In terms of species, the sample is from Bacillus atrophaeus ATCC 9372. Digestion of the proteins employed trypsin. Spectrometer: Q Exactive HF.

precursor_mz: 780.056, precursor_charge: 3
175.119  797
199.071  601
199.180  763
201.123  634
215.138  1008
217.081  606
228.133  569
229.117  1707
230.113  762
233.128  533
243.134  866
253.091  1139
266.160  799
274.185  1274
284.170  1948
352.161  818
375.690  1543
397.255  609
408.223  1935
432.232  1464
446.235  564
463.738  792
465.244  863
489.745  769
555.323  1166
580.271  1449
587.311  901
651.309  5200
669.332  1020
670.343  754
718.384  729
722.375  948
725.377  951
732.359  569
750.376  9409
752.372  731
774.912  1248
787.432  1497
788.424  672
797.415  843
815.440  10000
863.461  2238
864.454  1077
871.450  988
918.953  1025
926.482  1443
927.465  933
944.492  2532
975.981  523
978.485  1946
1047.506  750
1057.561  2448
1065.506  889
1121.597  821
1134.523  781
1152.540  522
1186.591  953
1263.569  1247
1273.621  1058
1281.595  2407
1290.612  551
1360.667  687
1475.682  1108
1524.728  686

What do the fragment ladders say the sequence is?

The precursor, m/z 780.056 with charge state 3+, has neutral mass 2337.146 Da.

y ions in order from the C-terminus, measured from water plus a proton (19.018):
y2 284.170: +265.152 = tentatively H + K, order unknown
y3 397.255: +113.085 = L/I
y5 555.323: +158.068 = tentatively A + S, or G + T, order unknown
y6 718.384: +163.061 = Y
y7 815.440: +97.056 = P
y8 944.492: +129.052 = E
y9 1057.561: +113.069 = L/I
y10 1186.591: +129.030 = E
y11 1273.621: +87.030 = S
y12 1360.667: +87.046 = S
y13 1475.682: +115.015 = D
End of the y ladder to MH+: 862.47 = a stretch of undetermined residues

b series read N-terminus first; origin at a proton (1.007):
b2 253.091: +252.084 = tentatively D + H, order unknown
b3 352.161: +99.070 = V
b4 465.244: +113.083 = L/I
b5 580.271: +115.027 = D
b6 651.309: +71.038 = A
b7 750.376: +99.067 = V
b8 863.461: +113.085 = L/I
b9 978.485: +115.024 = D
b10 1065.506: +87.021 = S
b11 1152.540: +87.034 = S
b12 1281.595: +129.055 = E

That gives <gap 252.084>VLDAVLDSSELEPY<gap 158.068>L<gap 265.152>; these steps do not settle the rest. Mass does not tell L from I, so L stands for either.

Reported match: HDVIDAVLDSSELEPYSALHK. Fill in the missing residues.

252.084: HD, 252.086 by calculation
158.068: SA, 158.069 by calculation
265.152: HK, 265.154 by calculation
Whole peptide: calculated 2337.149 Da, measured 2337.146.

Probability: 99%
Identified fragments:
815.440 y7
750.376 b7
651.309 b6
944.492 y8
1057.561 y9
1281.595 b12
863.461 b8
284.170 y2
978.485 b9
408.223 y7++
229.117 internal ID
375.690 b7++
432.232 b8++
580.271 b5
926.482 y8-H2O
1263.569 b12-H2O
555.323 y5
253.091 b2
1475.682 y13
1273.621 y11
669.332 internal PYSALH
215.138 internal EL-CO
1186.591 y10
927.465 y8-NH3
1065.506 b10
243.134 internal EL
465.244 b4
352.161 b3
266.160 y2-H2O
463.738 y8-H2O++
1134.523 b11-H2O
489.745 b9++
1047.506 b10-H2O
718.384 y6
1360.667 y12
201.123 internal ID-CO
397.255 y3
217.081 internal SE
199.071 internal SE-H2O
732.359 b7-H2O
233.128 b4++
1152.540 b11